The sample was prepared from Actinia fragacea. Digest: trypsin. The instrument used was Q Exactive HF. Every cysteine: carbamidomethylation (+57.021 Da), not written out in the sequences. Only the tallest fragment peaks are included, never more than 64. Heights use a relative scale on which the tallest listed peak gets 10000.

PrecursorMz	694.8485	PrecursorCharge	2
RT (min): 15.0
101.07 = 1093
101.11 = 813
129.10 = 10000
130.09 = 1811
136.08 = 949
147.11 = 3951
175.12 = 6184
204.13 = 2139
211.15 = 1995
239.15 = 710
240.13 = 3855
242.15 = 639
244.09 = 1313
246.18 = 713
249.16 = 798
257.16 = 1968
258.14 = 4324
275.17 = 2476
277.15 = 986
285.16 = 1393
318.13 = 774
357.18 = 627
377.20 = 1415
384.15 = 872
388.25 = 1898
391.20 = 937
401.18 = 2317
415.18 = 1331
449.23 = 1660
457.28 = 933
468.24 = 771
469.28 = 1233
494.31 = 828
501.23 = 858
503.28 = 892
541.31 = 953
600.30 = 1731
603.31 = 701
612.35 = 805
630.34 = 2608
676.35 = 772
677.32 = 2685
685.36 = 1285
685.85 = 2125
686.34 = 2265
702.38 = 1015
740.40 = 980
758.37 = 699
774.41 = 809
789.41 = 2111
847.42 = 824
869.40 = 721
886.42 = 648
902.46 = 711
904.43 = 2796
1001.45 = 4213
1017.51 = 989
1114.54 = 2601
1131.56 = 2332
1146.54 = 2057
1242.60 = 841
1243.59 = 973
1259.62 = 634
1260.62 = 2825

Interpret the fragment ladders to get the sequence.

The neutral mass is 1387.682 Da for the 2+ precursor at m/z 694.8485.

The y ladder begins at 19.018 (water plus a proton) and is read from the C-terminus:
y1 147.11: +128.09 = K
y2 275.17: +128.06 = Q
y3 388.25: +113.08 = L/I
y4 503.28: +115.03 = D
y6 702.38: +199.10 = possibly A + Q (order not shown)
y7 789.41: +87.03 = S
y8 904.43: +115.02 = D
y9 1017.51: +113.08 = L/I
y10 1131.56: +114.05 = N
y11 1260.62: +129.06 = E
Delta (MH+ - last y): 128.07 = K

Reading from the N-terminal end, the b series starts at a proton (1.007):
b2 258.14: +257.13 = possibly A + W, or E + K, or R + T (order not shown)
b(n) 600.30: +342.16 = a gap that this step does not resolve
b(n) 758.37: +158.07 = possibly A + S, or G + T (order not shown)
b(n) 886.42: +128.05 = Q
b(n) 1001.45: +115.03 = D
b(n) 1114.54: +113.09 = L/I
b(n) 1242.60: +128.06 = Q
From: last b ion; to: whole peptide (MH+ - H2O); difference: 128.08 = K

Given the precursor mass, the b ion at 758.37 and the y ion at 702.38 break bonds that are 71.05 apart: A

The matched peptide reads KENLDSAQDIQK and has a calculated mass of 1387.694 Da. The masses do not tell L from I, so that choice is not read from the ladders.

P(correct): 0.90
Annotation: 101.07 -> imm Q, 101.11 -> a1, 129.10 -> y1-H2O, 130.09 -> y1-NH3, 147.11 -> y1, 240.13 -> b2-H2O, 242.15 -> IQ internal, 244.09 -> EN internal, 257.16 -> y2-H2O, 258.14 -> b2, 275.17 -> y2, 357.18 -> ENL internal, 388.25 -> y3, 468.24 -> b4-NH3, 501.23 -> b9 2+, 503.28 -> y4, 600.30 -> b5, 685.85 -> p-H2O 2+, 686.34 -> p-NH3 2+, 702.38 -> y6, 758.37 -> b7, 789.41 -> y7, 869.40 -> b8-NH3, 886.42 -> b8, 904.43 -> y8, 1001.45 -> b9, 1017.51 -> y9, 1114.54 -> b10, 1131.56 -> y10, 1242.60 -> b11, 1243.59 -> y11-NH3, 1260.62 -> y11
Probably co-isolated: GRDVIAQAQSGTGK/2 at m/z 694.37, with 204.13 -> y2, 449.23 -> y5, 541.31 -> b5, 612.35 -> b6, 740.40 -> b7, 847.42 -> y9